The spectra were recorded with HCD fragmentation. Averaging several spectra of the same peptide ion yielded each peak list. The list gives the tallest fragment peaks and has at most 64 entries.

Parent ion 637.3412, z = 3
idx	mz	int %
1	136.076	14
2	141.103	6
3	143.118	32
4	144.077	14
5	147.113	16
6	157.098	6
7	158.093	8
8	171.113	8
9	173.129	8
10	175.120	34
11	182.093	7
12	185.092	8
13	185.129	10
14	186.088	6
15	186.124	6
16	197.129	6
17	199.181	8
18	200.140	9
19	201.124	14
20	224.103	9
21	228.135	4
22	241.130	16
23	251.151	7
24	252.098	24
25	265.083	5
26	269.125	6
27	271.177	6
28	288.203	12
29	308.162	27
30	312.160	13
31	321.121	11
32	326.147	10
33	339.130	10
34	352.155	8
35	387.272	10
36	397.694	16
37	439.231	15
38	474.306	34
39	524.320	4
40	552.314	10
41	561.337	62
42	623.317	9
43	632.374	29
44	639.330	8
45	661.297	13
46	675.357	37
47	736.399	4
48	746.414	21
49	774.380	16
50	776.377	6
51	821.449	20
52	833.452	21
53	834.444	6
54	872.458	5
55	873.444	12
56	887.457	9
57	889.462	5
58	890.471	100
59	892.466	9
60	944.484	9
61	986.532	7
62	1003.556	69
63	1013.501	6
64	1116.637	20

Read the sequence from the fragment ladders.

Since the precursor at m/z 637.3412 has charge 3+, its neutral mass is 1909.002 Da.

From a start of water plus a proton (19.018), the y ions read from the C-terminal end:
y1 175.120: +156.102 = R
y2 288.203: +113.083 = L/I
y3 387.272: +99.069 = V
y4 474.306: +87.034 = S
y5 561.337: +87.031 = S
y6 632.374: +71.037 = A
y7 746.414: +114.040 = N
y8 833.452: +87.038 = S
y9 890.471: +57.019 = G
y10 1003.556: +113.085 = L/I
y11 1116.637: +113.081 = L/I
Whole peptide (MH+) minus the last y ion: 793.37 = an unread stretch

So far the sequence reads [gap 793.37]LLGSNASSVLR, with masses in place of the unread parts. Any L could be I.

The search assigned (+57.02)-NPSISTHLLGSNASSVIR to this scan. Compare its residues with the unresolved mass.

The gap of 793.37 is (+57.02)-NPSISTH, calculated 793.372.
Whole peptide: calculated 1909.002 Da, measured 1909.002.

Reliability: high, 99%
Assignments: int. LG-28 143.118; a1 144.077; int. PS-28 157.098; y1-17 158.093; int. LG 171.113; int. SI-28 173.129; y1 175.120; int. PS 185.092; int. NA 186.088; int. SI 201.124; a2 241.130; int. HL 251.151; b2-17 252.098; b2 269.125; y2-17 271.177; y2 288.203; int. STH 326.147; b3-17 339.130; y3 387.272; b7^2+ 397.694; int. ISTH 439.231; y4 474.306; y5 561.337; int. PSISTH 623.317; y6 632.374; y7 746.414; b7-18 776.377; y16^2+ 821.449; y8 833.452; y8 isotope 834.444; y9-18 872.458; y9-17 873.444; b8-18 889.462; y9 890.471; y10-17 986.532; y10 1003.556; y11 1116.637